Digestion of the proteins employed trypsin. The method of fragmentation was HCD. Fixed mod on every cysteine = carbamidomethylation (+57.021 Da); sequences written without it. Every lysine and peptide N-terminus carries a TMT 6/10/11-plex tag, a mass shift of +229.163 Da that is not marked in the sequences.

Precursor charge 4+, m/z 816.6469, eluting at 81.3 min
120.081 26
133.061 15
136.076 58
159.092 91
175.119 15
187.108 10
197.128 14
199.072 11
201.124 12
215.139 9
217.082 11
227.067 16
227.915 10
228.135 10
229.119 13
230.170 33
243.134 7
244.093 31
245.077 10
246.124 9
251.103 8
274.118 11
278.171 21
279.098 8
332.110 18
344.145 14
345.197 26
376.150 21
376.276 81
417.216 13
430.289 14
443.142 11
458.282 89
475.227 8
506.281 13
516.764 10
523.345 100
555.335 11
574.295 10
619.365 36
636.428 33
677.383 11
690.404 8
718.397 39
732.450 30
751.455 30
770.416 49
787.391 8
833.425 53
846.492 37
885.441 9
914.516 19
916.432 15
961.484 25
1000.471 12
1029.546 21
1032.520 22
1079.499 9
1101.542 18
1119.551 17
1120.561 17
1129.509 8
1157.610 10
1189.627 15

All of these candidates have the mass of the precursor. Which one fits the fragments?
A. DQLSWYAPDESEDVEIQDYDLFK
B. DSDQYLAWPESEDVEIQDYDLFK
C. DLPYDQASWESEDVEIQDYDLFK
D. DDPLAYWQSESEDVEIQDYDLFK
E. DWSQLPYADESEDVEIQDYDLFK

Answer: C

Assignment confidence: very strong
Annotation:
y2: 523.345
Imm-W: 159.092
b2: 458.282
y1: 376.276
Imm-Y: 136.076
b5: 833.425
b4: 718.397
y3: 636.428
whole tag: 230.170
internal DQ: 244.093
y4: 751.455
b1: 345.197
Imm-F: 120.081
b6: 961.484
b7: 1032.520
internal PYD: 376.150
y6: 1029.546
y5: 914.516
b8-H2O: 1101.542
internal SED: 332.110
b8 iso1: 1120.561
b8: 1119.551
internal ED-H2O: 227.067
a2: 430.289
internal EDV: 344.145
internal VE: 229.119
internal VE-CO: 201.124
internal ES: 217.082
b3: 555.335
internal SW: 274.118
internal ES-H2O: 199.072
y7: 1157.610
internal ED: 245.077
internal SW-CO: 246.124
internal EI-CO: 215.139
a4: 690.404
internal YD: 279.098
internal YD-CO: 251.103
internal EI: 243.134